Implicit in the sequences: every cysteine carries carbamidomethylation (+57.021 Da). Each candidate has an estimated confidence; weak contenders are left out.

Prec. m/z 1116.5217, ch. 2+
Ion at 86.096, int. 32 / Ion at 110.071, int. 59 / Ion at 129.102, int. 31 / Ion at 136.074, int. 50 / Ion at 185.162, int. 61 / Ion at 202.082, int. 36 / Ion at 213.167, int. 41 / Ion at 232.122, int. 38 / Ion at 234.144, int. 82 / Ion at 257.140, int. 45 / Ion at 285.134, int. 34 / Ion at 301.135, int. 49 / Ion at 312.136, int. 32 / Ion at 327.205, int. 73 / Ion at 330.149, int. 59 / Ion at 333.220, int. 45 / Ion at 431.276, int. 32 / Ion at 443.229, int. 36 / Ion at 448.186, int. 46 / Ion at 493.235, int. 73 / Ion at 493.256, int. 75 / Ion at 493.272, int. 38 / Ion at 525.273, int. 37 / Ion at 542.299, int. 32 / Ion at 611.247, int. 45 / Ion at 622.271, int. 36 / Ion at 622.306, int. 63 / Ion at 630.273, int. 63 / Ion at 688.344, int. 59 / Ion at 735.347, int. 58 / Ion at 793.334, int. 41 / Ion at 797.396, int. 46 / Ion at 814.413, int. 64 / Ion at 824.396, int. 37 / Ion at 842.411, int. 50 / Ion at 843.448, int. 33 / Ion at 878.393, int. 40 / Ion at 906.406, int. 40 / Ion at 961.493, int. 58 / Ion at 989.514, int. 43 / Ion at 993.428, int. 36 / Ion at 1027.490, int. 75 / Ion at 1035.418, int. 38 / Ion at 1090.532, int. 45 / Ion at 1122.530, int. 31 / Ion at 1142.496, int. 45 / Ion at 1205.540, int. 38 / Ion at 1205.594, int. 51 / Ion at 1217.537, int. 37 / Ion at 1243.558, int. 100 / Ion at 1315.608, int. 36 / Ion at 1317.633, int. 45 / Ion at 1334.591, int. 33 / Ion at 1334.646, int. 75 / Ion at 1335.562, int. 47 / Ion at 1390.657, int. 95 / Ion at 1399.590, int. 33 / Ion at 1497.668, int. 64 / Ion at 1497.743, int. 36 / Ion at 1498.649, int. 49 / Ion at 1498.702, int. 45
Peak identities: 234.144 [y2], 333.220 [y3], 493.235 [y4], 1027.490 [y8], 1142.496 [y9], 1243.558 [y10], 622.271 [y10++], 327.205 [b3], 542.299 [b5], 842.411 [b7], 1090.532 [b9], 1205.540 [b10], 1334.591 [b11], 1497.668 [b12], 129.102 [y1-H2O], 525.273 [b5-NH3], 688.344 [b6-NH3], 824.396 [b7-H2O], 185.162 [a2], 814.413 [a7], 86.096 [imm. L/I], 110.071 [imm. H], 136.074 [imm. Y]
Best hit: LVNSQYHFTDEYLECVSK - 99%
Modified residues: only the fixed ones
Elemental formula: C99H146N24O33S
Theoretical neutral mass: 2231.0205 Da
Error: +3.7 ppm
Matched intensity: 41%
Backbone bonds with an ion: 11 of 17
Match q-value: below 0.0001
Protein match: Glypican-4 (GPC4, O75487)
Position in protein: 175-192
Protein's organism: Homo sapiens
Measured neutral mass: 2231.029 Da
Residues the ladder does not order: L1-N3, S4-Q5, Y6-H7, L13-E14, S17-K18

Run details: Sample origin: Homo sapiens. Sample conditions: material: induced pluripotent stem cells; strain: 32R1-P32. The protease here was trypsin. The spectra were recorded on TripleTOF 5600.